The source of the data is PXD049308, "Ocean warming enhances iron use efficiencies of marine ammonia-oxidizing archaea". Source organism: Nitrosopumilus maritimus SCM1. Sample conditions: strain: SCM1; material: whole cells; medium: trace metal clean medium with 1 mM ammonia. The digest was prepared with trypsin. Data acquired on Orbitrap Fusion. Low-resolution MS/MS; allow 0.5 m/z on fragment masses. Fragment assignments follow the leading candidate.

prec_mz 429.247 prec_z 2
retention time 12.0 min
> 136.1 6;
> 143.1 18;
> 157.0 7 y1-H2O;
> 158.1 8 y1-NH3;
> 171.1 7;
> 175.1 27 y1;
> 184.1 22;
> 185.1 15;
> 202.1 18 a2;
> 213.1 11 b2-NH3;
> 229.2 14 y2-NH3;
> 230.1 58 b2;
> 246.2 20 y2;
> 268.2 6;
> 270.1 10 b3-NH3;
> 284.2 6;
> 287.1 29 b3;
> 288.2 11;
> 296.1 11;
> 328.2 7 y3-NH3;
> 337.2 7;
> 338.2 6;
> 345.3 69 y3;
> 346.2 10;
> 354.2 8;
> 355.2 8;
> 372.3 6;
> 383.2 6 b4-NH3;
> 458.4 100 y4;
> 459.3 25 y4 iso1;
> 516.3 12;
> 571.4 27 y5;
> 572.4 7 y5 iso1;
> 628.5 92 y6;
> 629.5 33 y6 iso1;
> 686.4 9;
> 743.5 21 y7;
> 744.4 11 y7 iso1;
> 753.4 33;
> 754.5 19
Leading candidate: NDGLIVAR (0.99)
Mods: none; Chemical formula: C36H64N12O12; Calculated monoisotopic mass: 856.4767 Da; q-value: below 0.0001; Protein match: DNA-directed RNA polymerase subunit beta (Nmar_0347, A9A459); Residues: 206-213; Species: Nitrosopumilus maritimus